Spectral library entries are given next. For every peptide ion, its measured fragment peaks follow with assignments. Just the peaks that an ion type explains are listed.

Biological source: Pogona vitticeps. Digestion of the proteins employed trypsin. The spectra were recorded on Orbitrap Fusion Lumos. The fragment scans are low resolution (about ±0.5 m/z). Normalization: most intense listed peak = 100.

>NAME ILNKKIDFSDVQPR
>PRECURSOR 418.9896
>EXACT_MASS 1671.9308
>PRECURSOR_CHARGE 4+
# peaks
moz:272.33; height:100; label:y2,
moz:587.84; height:51; label:b10^2,
moz:383.31; height:39; label:y3-NH3,
moz:400.33; height:36; label:y3,
moz:175.28; height:29; label:y1,
moz:199.34; height:26; label:a2,
moz:579.52; height:18; label:b5-H2O or b10-NH3^2,
moz:227.28; height:15; label:b2,
moz:1174.64; height:13; label:b10,
moz:614.54; height:10; label:y5,
moz:499.38; height:9; label:y4,
moz:255.22; height:9; label:y2-NH3,
moz:637.57; height:9; label:b11^2,
moz:341.54; height:8; label:b3,
moz:382.28; height:8; label:y3-H2O,
moz:597.49; height:8; label:b5,
moz:825.53; height:7; label:b7,
moz:710.55; height:7; label:b6
Match confidence: 99%

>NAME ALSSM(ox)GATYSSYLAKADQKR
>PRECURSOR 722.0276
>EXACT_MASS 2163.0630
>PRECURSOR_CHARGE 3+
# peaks
moz:830.26; height:100; label:y15^2,
moz:990.76; height:65; label:y18^2,
moz:903.75; height:29; label:y16^2,
moz:947.19; height:29; label:y17^2,
moz:816.55; height:28; label:y7,
moz:1266.72; height:26; label:y11,
moz:929.67; height:24; label:y8,
moz:715.48; height:23; label:y12^2,
moz:633.73; height:19; label:y11^2,
moz:745.55; height:19; label:y6,
moz:617.46; height:18; label:y5,
moz:1179.68; height:17; label:y10,
moz:185.31; height:13; label:b2,
moz:1092.62; height:13; label:y9,
moz:1429.78; height:13; label:y12,
moz:1530.79; height:12; label:y13,
moz:431.46; height:12; label:y3,
moz:701.57; height:10; label:b14-H2O^2,
moz:534.66; height:9; label:y14^3
Match confidence: 99%

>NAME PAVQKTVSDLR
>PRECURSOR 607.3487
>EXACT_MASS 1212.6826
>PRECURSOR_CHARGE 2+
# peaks
moz:288.44; height:100; label:y2,
moz:946.57; height:75; label:y8,
moz:926.56; height:74; label:b9,
moz:818.55; height:70; label:y7,
moz:690.50; height:70; label:y6,
moz:523.61; height:42; label:y9^2,
moz:559.15; height:31; label:y10^2,
moz:1045.62; height:29; label:y9,
moz:169.38; height:27; label:b2,
moz:589.49; height:24; label:y5,
moz:396.48; height:21; label:b4,
moz:268.37; height:20; label:b3,
moz:908.55; height:13; label:b9-H2O,
moz:929.61; height:11; label:y8-NH3,
moz:1116.65; height:11; label:y10,
moz:490.50; height:10; label:y4,
moz:625.48; height:9; label:b6,
moz:240.40; height:8; label:a3,
moz:724.58; height:8; label:b7,
moz:474.06; height:8; label:y8^2,
moz:175.40; height:7; label:y1,
moz:706.46; height:7; label:b7-H2O
Match confidence: 99%

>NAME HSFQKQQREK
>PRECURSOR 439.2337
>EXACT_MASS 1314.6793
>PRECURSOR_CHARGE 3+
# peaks
moz:433.44; height:100; label:prec-H2O^3,
moz:590.03; height:73; label:y9^2,
moz:688.42; height:40; label:y5,
moz:560.35; height:33; label:y4,
moz:546.38; height:21; label:y8^2,
moz:585.57; height:19; label:b9^2,
moz:816.47; height:19; label:y6,
moz:225.13; height:14; label:b2,
moz:500.26; height:13; label:b4,
moz:542.33; height:12; label:y4-H2O,
moz:369.92; height:9; label:b6-H2O^2,
moz:372.16; height:9; label:b3,
moz:408.96; height:8; label:y6^2,
moz:628.33; height:8; label:b5,
moz:344.88; height:7; label:y5^2,
moz:944.50; height:6; label:y7,
moz:207.19; height:5; label:b2-H2O
Match confidence: 99%